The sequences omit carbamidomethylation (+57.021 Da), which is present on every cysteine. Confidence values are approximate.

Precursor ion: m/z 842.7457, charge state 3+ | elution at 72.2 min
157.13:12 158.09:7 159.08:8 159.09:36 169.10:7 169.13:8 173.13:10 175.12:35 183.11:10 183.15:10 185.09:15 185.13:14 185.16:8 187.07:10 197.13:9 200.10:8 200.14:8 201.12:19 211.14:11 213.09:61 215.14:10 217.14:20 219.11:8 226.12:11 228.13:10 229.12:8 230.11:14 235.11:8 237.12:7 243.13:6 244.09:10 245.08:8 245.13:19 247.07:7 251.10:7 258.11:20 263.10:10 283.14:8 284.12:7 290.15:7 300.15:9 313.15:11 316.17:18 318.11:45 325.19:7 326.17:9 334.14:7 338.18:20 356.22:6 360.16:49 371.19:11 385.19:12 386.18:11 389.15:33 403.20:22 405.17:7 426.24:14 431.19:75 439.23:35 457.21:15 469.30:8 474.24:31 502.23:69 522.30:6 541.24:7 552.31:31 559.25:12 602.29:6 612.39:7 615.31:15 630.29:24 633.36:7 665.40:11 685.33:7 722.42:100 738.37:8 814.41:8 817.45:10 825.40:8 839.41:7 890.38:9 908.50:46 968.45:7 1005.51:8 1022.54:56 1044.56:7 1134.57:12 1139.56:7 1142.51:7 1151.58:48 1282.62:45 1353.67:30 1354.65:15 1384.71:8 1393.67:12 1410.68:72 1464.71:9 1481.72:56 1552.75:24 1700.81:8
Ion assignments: 175.12: y1 +R, 338.18: y2 +Y, 439.23: y3 +T, 552.31: y4 +I, 665.40: y5 +L, 722.42: y6 +G, 908.50: y7 +W, 1022.54: y8 +N, 1151.58: y9 +E, 1282.62: y10 +M, 1353.67: y11 +A, 1410.68: y12 +G, 1481.72: y13 +A, 1552.75: y14 +A, 187.07: b2 +AD, 318.11: b3 +M, 431.19: b4 +I, 502.23: b5 +A, 615.31: b6 +I, 158.09: y1-NH3, 1005.51: y8-NH3, 159.08: a2, 403.20: a4, 474.24: a5, 157.13: int(IA-CO), 183.15: int(IP-CO), 185.09: int(PD-CO), 185.13: int(IA), 197.13: int(IT-H2O), 200.10: int(AAG), 211.14: int(IP), 213.09: int(PD), 215.14: int(IT), 217.14: int(MI-CO), 219.11: int(FA), 235.11: int(DF-CO), 244.09: int(EN), 245.13: int(MI), 247.07: int(DM), 263.10: int(DF), 290.15: int(FAA), 316.17: int(MIA), 326.17: int(IPD), 334.14: int(DFA), 360.16: int(DMI), 389.15: int(GAME), 559.25: int(PDFAAG), 159.09: immonium W
Top candidate: ADMIAIPDFAAGAMENWGLITYR
Estimated probability: 99%
Mods: none
Chemical formula: C114H172N28O33S2
Calculated monoisotopic mass: 2525.2083 Da
Precursor mass error: +2.8 ppm
Stretches of unproven order: A1-D2, P7-F9

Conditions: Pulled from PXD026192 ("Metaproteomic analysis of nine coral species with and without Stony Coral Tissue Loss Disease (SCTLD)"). The sample: organism: Meandrina meandrites; material: coral nubbin (tissue with skeleton). The peptides come from proteins digested with trypsin. The experiment used Orbitrap Fusion Lumos as its mass spectrometer.